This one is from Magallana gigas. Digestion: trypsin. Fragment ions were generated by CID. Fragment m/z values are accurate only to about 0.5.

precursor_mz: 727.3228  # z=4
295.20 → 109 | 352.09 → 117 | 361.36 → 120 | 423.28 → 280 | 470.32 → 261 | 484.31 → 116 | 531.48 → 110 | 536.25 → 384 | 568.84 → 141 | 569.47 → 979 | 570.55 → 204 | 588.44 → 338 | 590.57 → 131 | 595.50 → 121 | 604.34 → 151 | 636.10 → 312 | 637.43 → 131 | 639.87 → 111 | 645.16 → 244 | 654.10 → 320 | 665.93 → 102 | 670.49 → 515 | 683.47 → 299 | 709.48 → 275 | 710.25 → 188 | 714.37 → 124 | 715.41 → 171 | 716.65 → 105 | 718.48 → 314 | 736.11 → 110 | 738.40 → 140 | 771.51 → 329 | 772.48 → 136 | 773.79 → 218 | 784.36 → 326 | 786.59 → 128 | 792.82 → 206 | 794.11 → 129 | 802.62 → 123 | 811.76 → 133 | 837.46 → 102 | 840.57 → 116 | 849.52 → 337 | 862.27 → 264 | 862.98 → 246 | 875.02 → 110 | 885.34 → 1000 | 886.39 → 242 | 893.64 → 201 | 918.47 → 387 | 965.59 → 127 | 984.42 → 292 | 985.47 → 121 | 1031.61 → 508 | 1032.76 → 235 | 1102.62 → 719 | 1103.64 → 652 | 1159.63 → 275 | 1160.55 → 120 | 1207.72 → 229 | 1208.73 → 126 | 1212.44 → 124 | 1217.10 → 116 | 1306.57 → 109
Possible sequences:
1) EVPM[+15.9949]DDNFREAFNNAYM[+15.9949]ELGGLGER | very high
Modifications: oxidation on M4 and oxidation on M17
Chemical formula: C123H184N34O44S2
Calculated mass: 2905.2647 Da
Backbone bonds with an ion: 7 of 24
Order taken from the database: E1-D6, N7-A11, F12-Y16, M17-L19, G23-R25
Ions assigned: y3 at 361.36 | y5 at 531.48 | y6 at 588.44 | y7-H2O at 683.47 | y14++ at 794.11 | b15-H2O++ at 875.02 | y23+++ or y16++ at 893.64 | b16++ at 965.59 | y19++ at 1102.62 | b21++ at 1217.10